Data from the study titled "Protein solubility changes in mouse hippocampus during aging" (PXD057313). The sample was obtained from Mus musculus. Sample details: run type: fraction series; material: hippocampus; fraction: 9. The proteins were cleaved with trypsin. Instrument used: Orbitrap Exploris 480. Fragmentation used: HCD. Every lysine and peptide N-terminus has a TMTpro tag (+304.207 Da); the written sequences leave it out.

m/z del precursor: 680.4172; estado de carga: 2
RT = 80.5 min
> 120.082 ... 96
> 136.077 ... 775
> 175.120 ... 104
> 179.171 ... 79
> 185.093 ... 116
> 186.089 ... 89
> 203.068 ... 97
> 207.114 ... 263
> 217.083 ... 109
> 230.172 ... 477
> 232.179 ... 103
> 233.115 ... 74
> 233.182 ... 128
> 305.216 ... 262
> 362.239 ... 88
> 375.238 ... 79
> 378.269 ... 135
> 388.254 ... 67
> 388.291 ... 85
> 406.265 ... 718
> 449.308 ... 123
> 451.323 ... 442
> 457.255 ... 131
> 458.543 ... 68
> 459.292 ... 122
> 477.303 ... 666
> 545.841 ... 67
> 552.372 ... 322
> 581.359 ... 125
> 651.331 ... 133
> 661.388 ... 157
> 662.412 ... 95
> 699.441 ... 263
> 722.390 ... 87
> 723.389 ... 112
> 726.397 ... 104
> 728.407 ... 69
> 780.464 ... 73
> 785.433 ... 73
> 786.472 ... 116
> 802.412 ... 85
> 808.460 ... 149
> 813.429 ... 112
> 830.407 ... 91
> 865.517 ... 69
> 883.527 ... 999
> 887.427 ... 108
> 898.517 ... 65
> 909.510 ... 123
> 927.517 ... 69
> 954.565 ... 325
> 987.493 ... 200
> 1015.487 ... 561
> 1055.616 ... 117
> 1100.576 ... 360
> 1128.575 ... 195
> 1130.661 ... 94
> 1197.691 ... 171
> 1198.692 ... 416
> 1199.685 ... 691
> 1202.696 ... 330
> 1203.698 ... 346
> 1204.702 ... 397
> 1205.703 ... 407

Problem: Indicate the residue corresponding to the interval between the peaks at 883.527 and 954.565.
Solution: The difference is 71.038, which corresponds to alanine (A), residue mass 71.037.

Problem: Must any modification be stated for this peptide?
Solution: No, none.

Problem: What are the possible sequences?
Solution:
  TAPSFTK (confidence 0.99)

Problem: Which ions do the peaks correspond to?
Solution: 120.08 [Imm-F], 305.22 [intact tag], 378.27 [a1], 406.27 [b1], 449.31 [a2], 451.32 [y1], 459.29 [b2-H2O], 477.30 [b2], 552.37 [y2], 661.39 [b4], 699.44 [y3], 780.46 [a5], 786.47 [y4], 808.46 [b5], 865.52 [y5-H2O], 883.53 [y5], 909.51 [b6], 954.57 [y6]

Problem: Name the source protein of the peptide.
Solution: Protein-associating with the carboxyl-terminal domain of ezrin (Scyl3, Q9DBQ7), residues 424 to 430.

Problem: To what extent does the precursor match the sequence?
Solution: We calculate m/z 680.4100, so the error is +10.5 ppm.